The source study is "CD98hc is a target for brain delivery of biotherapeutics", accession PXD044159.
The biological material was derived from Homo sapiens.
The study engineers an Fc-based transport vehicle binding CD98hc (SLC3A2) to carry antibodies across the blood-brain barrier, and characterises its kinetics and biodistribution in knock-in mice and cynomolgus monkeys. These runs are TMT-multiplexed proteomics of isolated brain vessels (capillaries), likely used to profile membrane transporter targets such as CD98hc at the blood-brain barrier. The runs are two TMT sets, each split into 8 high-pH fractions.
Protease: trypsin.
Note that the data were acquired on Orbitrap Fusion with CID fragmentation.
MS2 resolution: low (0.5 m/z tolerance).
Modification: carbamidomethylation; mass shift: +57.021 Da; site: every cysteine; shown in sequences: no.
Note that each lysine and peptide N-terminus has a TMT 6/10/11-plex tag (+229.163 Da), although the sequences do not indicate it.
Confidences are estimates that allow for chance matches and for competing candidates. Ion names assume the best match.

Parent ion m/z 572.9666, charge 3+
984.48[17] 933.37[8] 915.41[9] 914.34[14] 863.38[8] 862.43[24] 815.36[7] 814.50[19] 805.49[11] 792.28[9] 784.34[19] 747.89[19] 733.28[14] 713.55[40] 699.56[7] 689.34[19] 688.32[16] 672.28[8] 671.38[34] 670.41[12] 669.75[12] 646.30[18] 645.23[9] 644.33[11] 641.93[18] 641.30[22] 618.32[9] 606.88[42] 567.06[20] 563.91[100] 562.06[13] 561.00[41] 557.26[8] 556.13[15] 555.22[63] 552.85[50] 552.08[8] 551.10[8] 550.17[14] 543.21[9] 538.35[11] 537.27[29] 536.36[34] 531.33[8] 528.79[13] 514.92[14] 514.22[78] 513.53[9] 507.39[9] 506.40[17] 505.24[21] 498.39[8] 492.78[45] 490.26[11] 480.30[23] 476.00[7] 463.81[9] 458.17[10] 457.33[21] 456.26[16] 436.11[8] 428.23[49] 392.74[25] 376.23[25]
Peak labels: 436.11: y_5; 492.78: b_8++; 531.33: y_6-H2O; 536.36: b_9++; 567.06: parent-H2O+++; 641.30: b_11++; 646.30: y_7; 671.38: b_5; 672.28: b_5 iso1; 713.55: b_13++; 733.28: y_8; 784.34: b_6; 814.50: b_15++; 862.43: y_9; 863.38: y_9 iso1; 933.37: y_10; 984.48: b_8
Shortlist:
- AEGALLAESPLGSSDA [0.90]
Modifications: only the fixed ones
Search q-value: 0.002
Protein's organism: Homo sapiens
Neutral mass: 1715.878 Da